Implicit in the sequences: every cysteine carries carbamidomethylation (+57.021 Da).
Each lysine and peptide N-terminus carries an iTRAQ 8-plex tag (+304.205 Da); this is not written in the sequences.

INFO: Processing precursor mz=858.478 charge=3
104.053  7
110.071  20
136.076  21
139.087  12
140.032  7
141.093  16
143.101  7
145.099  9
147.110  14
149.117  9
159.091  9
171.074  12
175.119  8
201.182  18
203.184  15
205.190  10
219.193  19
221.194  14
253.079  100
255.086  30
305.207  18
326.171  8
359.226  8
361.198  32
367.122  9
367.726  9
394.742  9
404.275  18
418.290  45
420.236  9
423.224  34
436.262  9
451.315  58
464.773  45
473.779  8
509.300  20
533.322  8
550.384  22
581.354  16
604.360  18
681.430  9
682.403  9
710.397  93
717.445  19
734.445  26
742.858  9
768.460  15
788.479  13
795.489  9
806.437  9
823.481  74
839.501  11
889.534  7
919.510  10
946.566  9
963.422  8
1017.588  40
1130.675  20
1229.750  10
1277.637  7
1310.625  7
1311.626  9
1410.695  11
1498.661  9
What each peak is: y1 +K (451.315); y2 +V (550.384); y3 +M (681.430); y4 +S (768.460); y5 +A (839.501); b1 +D (420.236); b2 +I (533.322); b3 +A (604.360); b4 +I (717.445); b5 +A (788.479); b6 +T (889.534); b7 +G (946.566); b8 +A (1017.588); b9 +I (1130.675); b10 +V (1229.750); imm. M (104.053)
Peptide: DIAIATGAIVFNDEASMVK (0.99)
Modifications: only the fixed ones
Formula: C100[13C]14H189N27[15N]2O35S
Monoisotopic mass: 2572.4032 Da
Intensity explained: 23%
Bonds covered: 15 of 18
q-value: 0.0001
Taxon: Penaeus vannamei
Termini: one end was not made by the enzyme

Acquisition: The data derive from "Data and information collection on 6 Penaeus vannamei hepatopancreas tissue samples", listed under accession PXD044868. The sample material stems from Penaeus vannamei. The sample: material: hepatopancreas; treatment: white spot syndrome virus infection; time: 12 h post infection. Protease for the digest: trypsin. The peptides were measured on Q Exactive HF.